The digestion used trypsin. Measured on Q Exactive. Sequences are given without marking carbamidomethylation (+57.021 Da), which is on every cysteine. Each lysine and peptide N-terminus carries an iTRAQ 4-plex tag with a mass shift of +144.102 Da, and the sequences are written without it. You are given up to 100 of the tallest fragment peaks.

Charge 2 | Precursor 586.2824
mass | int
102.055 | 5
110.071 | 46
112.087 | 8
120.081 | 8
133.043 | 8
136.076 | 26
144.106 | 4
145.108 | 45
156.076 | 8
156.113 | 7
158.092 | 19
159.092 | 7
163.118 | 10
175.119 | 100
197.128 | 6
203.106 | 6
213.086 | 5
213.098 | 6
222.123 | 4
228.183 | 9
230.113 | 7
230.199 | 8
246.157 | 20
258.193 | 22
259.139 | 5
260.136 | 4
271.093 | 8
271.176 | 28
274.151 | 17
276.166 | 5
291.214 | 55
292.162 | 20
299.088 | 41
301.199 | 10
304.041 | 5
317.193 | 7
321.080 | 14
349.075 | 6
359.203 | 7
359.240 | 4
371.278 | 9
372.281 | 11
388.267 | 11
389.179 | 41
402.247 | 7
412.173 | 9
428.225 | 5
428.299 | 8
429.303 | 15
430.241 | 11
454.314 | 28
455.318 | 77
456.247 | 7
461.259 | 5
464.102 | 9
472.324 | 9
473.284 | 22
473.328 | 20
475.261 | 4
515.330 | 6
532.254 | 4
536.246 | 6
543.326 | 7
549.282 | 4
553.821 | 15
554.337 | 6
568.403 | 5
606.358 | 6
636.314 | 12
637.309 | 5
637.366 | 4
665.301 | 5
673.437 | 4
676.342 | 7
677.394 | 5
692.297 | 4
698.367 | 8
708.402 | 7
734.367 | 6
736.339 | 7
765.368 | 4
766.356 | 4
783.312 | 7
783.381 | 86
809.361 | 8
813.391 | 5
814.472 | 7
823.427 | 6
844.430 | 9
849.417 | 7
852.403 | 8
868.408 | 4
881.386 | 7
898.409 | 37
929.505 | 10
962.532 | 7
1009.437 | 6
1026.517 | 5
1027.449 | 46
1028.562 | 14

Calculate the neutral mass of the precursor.
M = (m/z − 1.00728) × 2 = 1170.550 Da.

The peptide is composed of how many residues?
Residues: 8.

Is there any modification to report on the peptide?
Yes, report deamidation on N2.

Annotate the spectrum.
175.119 (y1+ +R) | 276.166 (y2+ +T) | 549.282 (y4+ +CL) | 636.314 (y5+ +S) | 783.381 (y6+ +F) | 898.409 (y7+ +N[+0.9840]) | 274.151 (b1+ +E) | 389.179 (b2+ +N[+0.9840]) | 536.246 (b3+ +F) | 783.312 (b5+ +SC) | 158.092 (y1-NH3+) | 259.139 (y2-NH3+) | 532.254 (y4-NH3+) | 765.368 (y6-H2O+) | 766.356 (y6-NH3+) | 881.386 (y7-NH3+) | 246.157 (a1+) | 102.055 (imm. E) | 112.087 (imm. R-NH3) | 120.081 (imm. F) | 133.043 (imm. C(cam)) | 145.108 (tag ion)

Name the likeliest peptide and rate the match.
* EN[+0.9840]FSCLTR (99%)